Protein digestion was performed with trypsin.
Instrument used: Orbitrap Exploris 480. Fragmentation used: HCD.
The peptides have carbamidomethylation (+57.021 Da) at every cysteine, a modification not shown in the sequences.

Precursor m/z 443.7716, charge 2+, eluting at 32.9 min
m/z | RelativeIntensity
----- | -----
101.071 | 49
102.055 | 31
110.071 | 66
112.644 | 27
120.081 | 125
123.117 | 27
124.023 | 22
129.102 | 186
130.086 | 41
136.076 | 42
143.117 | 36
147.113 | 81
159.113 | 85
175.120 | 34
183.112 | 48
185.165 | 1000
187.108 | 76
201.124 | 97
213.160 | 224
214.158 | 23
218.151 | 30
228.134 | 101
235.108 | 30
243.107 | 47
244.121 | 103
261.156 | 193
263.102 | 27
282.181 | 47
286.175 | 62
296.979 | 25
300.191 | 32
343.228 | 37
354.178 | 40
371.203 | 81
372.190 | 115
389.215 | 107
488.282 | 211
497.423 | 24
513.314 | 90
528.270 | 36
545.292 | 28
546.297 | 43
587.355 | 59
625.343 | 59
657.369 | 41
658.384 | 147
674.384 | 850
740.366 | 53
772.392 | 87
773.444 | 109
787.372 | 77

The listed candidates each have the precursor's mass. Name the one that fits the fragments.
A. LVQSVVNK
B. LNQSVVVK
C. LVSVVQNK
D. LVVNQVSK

It is C, LVSVVQNK. Matched b and y ions per candidate: 5 for A, 3 for B, 8 for C and 4 for D.

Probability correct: 0.99
Explained peaks:
imm(Q): 101.071
y1-H2O: 129.102
y1-NH3: 130.086
y1: 147.113
internal VS-CO: 159.113
a2: 185.165
internal VS: 187.108
b2: 213.160
internal VQ: 228.134
internal QN: 243.107
y2: 261.156
b3-H2O: 282.181
internal VSV: 286.175
b3: 300.191
y3-H2O: 371.203
y3-NH3: 372.190
y3: 389.215
y4: 488.282
y5: 587.355
y6: 674.384